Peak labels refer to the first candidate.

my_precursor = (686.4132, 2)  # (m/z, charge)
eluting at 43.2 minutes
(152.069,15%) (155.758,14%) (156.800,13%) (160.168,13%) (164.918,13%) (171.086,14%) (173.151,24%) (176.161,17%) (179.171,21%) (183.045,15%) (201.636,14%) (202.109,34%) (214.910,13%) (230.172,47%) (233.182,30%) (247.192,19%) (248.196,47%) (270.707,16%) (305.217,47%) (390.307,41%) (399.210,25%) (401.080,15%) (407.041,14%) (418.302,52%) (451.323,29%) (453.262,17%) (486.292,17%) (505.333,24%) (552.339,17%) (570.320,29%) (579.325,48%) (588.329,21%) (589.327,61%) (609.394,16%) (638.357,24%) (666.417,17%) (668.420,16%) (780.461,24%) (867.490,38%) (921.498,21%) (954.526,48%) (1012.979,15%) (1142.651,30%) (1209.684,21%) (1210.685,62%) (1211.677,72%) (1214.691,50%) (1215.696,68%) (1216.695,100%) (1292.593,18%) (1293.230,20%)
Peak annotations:
  305.217 tag ion
  390.307 a_1
  418.302 b_1
  451.323 y_1
  505.333 b_2
  609.394 y_3
  666.417 y_4
  780.461 y_6
  867.490 y_7
  921.498 b_8
  954.526 y_8
Suggested sequence: [TMTpro]-LSSGGGGTK[TMTpro] (prob. 0.99)
Modifications: a TMTpro tag on the N-terminus and a TMTpro tag on K9
Explained intensity: 24%
Protein match: Serine/threonine-protein kinase SMG1 (Smg1, Q8BKX6)
Organism: Mus musculus
Precursor neutral mass: 1370.812 Da

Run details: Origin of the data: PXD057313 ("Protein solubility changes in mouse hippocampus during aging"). The sample is from Mus musculus. Sample conditions: run type: fraction series; material: hippocampus; fraction: 6. Proteins were digested with trypsin. Fragmentation was carried out by HCD, with Orbitrap Exploris 480 as the instrument.